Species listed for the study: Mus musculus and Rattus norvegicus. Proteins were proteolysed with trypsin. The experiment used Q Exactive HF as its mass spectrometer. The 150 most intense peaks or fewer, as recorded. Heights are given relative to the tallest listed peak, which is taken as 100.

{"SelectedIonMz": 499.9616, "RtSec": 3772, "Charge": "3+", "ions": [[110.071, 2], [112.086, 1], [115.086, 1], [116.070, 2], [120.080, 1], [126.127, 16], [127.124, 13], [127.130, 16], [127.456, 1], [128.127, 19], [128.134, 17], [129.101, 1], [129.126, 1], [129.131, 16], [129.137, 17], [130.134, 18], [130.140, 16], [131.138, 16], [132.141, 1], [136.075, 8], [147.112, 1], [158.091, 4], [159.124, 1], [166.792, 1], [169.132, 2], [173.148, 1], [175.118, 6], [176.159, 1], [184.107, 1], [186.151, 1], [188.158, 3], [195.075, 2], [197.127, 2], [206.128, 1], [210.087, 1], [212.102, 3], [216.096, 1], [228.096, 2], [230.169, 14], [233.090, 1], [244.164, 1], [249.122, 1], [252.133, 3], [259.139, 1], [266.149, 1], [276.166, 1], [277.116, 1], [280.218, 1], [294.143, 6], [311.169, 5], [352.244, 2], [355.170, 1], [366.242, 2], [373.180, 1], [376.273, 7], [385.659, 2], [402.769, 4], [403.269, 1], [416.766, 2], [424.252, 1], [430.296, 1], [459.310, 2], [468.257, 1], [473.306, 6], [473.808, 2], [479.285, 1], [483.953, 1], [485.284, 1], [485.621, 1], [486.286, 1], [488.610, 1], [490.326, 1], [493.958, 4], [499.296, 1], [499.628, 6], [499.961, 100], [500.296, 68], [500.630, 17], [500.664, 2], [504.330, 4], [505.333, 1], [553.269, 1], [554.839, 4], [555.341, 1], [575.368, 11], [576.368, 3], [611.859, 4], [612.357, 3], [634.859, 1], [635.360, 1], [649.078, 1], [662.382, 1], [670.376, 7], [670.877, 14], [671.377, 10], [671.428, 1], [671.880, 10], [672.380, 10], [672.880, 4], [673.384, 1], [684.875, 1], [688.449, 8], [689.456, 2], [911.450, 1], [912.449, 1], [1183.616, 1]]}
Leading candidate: (tmt)-K(tmt)GSTIYNTR (0.99)
Modified residues: a TMT 6/10/11-plex tag on the N-terminus and a TMT 6/10/11-plex tag on K1
Molecular formula: C60[13C]8H114N16[15N]2O19
Theoretical neutral mass: 1496.8717 Da
Intensity explained: 70%
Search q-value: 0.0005
Stretches of unproven order: G2-S3
Ion assignments: y1 175.118; y2 276.166; y4 553.269; y8 911.450; b3++ 366.242; b4++ 416.766; b5++ 473.306; b6++ 554.839; b7++ 611.859; b8++ 662.382; y1-NH3 158.091; y2-NH3 259.139; y3-NH3 373.180; precursor-H2O+++ 493.958; precursor+++ 499.961; immonium R-NH3 112.086; immonium Y 136.075; whole tag 230.169; tag reporter 126.127; tag reporter 127.124; tag reporter 127.130; tag reporter 128.127; tag reporter 128.134; tag reporter 129.126; tag reporter 129.131; tag reporter 129.137; tag reporter 130.134; tag reporter 130.140; tag reporter 131.138; tag reporter M+1 132.141; b5++ M+1 473.808; precursor+++ M+1 500.296; precursor+++ M+2 500.630; b6++ M+1 555.341; b7++ M+1 612.357; y8 M+1 912.449